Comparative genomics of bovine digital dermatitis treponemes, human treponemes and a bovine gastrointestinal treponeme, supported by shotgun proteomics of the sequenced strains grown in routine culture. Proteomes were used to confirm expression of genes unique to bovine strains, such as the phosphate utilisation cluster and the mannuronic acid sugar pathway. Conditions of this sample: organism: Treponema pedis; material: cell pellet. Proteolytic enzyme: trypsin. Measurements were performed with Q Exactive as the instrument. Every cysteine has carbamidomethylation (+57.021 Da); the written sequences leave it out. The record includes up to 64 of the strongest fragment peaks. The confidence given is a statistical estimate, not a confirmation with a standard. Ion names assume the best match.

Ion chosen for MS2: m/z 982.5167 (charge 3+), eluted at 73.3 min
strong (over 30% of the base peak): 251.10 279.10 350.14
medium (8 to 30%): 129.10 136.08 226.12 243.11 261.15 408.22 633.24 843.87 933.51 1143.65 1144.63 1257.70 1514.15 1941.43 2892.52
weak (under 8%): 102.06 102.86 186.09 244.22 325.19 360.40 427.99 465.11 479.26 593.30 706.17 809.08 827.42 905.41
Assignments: y2 261.15; y3 408.22; y4 479.26; y5 593.30; y8 933.51; y10 1143.65; y11 1257.70; b2 279.10; b3 350.14; y1-H2O 129.10; a2 251.10; internal QN 243.11; internal NPI 325.19; E immonium 102.06; Y immonium 136.08
ID: DYAIEAAGLQNVSDLKNPINLLNAFNK
P(correct): 0.90
Other candidates: -
Modifications: none
Formula: C131H209N35O42
Error: -0.4 ppm
Bonds covered: 9 of 26
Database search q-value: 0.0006
Measured neutral mass: 2944.528 Da
Order not shown by the fragments: D1-Y2, I4-K16, P18-I19, N20-L22, N26-K27